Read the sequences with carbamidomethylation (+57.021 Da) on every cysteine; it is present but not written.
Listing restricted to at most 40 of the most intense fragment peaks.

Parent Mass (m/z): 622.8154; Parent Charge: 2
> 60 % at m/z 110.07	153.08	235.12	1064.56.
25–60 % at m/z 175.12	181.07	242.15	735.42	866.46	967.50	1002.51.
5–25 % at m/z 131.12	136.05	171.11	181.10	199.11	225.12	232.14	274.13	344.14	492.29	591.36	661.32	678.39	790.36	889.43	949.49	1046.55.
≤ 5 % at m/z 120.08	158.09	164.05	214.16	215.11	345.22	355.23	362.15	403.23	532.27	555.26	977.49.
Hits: {"[Carbamyl]-HPTMGSVFIGR": "secure"}
PTMs: carbamylation on the N-terminus
Elemental formula: C54H85N17O15S
Theoretical neutral mass: 1243.6132 Da
Source protein: Caspase-1 (CASP1, P29466)
Protein positions: 342-352
Protein's organism: Homo sapiens
Order not shown by the fragments: none
Annotation: 110.07 = imm. H; 120.08 = imm. F; 153.08 = a1; 158.09 = y1-NH3; 171.11 = int. IG; 175.12 = y1; 181.07 = b1; 181.10 = int. PT-H2O; 199.11 = int. PT; 215.11 = y2-NH3; 232.14 = y2; 345.22 = y3; 492.29 = y4; 591.36 = y5; 678.39 = y6; 735.42 = y7; 866.46 = y8; 949.49 = y9-H2O; 967.50 = y9; 1046.55 = y10-H2O; 1064.56 = y10

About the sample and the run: Sample species: Homo sapiens. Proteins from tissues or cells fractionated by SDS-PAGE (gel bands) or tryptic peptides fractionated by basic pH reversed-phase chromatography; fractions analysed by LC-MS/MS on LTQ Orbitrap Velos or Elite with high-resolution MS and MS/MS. Recorded for this sample: clinical group: histologically normal; time: adult; material: monocytes; extract: basic reversed-phase peptide fractionation; method: basic reversed-phase fractionation, LTQ Orbitrap Velos; fraction: 21. Enzyme used for proteolysis: trypsin. Acquired with HCD fragmentation.